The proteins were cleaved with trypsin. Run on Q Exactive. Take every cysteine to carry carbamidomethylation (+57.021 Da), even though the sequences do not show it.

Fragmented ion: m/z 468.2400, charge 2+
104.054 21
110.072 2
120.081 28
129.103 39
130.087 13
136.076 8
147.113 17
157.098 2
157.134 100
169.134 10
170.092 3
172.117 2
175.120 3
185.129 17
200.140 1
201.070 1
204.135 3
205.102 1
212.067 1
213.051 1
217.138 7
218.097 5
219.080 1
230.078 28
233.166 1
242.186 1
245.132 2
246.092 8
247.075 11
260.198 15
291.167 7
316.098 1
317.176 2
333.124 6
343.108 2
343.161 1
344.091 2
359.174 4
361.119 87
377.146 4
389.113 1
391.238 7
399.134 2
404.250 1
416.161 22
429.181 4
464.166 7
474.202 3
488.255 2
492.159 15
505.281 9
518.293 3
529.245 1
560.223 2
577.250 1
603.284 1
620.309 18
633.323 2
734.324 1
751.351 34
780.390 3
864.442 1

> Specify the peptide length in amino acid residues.
Residues: 8.

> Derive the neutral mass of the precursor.
It is 934.465 Da, since (m/z − 1.00728) × 2 gives that value.

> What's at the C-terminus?
Lysine, K.

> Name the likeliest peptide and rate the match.
ALMDNMIK (prob. 99%)

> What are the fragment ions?
157.134 -> a2, 361.119 -> internal-MDN, 129.103 -> y1-H2O, 751.351 -> y6, 230.078 -> internal-DN, 104.054 -> imm(M), 620.309 -> y5, 147.113 -> y1, 185.129 -> b2, 492.159 -> internal-MDNM, 260.198 -> y2, 130.087 -> y1-NH3, 247.075 -> internal-MD, 505.281 -> y4, 246.092 -> internal-NM, 217.138 -> internal-LM-CO, 391.238 -> y3, 218.097 -> internal-NM-CO, 359.174 -> internal-NMI, 474.202 -> internal-LMDN, 488.255 -> y4-NH3, 245.132 -> internal-LM, 603.284 -> y5-NH3, 219.080 -> internal-MD-CO, 242.186 -> y2-H2O, 734.324 -> y6-NH3, 864.442 -> y7
Further peaks fit a co-eluting peptide: GVFDNLSGK (2+, m/z 468.74): 157.098 -> b2, 204.135 -> y2, 291.167 -> y3, 404.250 -> y4, 518.293 -> y5, 633.323 -> y6, 780.390 -> y7